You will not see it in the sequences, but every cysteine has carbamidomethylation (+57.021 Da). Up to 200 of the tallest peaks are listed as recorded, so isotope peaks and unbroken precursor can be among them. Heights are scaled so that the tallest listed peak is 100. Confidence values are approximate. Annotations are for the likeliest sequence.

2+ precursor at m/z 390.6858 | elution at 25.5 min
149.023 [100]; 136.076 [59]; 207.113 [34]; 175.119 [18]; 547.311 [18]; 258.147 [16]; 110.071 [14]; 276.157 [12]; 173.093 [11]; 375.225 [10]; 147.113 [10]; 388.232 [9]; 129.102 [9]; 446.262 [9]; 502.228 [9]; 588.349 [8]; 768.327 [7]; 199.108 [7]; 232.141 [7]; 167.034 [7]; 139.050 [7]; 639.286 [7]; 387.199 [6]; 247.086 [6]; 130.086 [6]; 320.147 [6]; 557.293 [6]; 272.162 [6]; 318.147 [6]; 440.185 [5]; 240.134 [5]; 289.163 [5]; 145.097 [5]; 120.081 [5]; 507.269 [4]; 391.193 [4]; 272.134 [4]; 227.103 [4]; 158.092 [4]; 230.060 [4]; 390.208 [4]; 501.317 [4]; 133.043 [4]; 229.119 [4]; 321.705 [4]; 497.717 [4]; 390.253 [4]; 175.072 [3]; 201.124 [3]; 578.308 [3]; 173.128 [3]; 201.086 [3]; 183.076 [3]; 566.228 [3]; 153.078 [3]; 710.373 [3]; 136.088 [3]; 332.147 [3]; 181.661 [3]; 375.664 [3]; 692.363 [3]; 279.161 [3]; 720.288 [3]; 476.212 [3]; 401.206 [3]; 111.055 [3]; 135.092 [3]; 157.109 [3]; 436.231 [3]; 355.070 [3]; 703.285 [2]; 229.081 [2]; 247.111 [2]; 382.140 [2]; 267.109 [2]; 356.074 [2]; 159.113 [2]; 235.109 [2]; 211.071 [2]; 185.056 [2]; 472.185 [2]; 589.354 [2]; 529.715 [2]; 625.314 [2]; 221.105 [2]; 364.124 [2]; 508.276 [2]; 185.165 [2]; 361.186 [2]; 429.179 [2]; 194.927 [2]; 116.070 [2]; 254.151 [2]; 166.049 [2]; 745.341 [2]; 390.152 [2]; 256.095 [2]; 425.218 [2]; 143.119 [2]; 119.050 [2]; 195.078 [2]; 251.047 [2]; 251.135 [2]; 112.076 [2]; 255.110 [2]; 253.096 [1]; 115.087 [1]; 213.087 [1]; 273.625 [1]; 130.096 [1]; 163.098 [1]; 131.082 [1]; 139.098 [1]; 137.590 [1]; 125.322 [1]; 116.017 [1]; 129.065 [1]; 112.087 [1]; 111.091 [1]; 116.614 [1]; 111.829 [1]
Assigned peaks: y1 +R 175.119, y2 +N 289.163, y3 +F 436.231, y4 +A 507.269, y5 +A 578.308, y1-H2O 157.109, y1-NH3 158.092, y2-NH3 272.134, b2-H2O 185.056, b3-H2O 256.095, a2 175.072, immonium R-NH3 112.087, immonium F 120.081, y4 13C 508.276
Sequence: DSAAFNR
Conf.: 90%
PTMs: none
Chemical formula: C32H49N11O12
Calculated mass: 779.3562 Da
Precursor mass error: +1.1 ppm
Share of listed intensity explained: 9%
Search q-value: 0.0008
Protein: Trk system potassium uptake protein TrkA (ceoB, I6XF25)
Precursor neutral mass: 779.357 Da
Apparently also in the isolation window: AYTAVEK/2 at m/z 391.21, with y1 147.113, b2 235.109, y2 276.157, y3 375.225, y4 446.262, y5 547.311, y6 710.373

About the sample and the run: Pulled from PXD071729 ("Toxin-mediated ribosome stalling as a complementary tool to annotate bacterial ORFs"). Source species: Mycobacterium tuberculosis H37Rv. The study uses induction of the ribosome-stalling toxin VapC4 in Mycobacterium tuberculosis to find newly synthesized proteins and help annotate open reading frames. A vapC4 expression plasmid was induced (or not) with anhydrotetracycline in a parental strain and a vapBC4 deletion strain, and nascent proteins were labelled and enriched. Digest: trypsin. Instrument: Orbitrap Eclipse.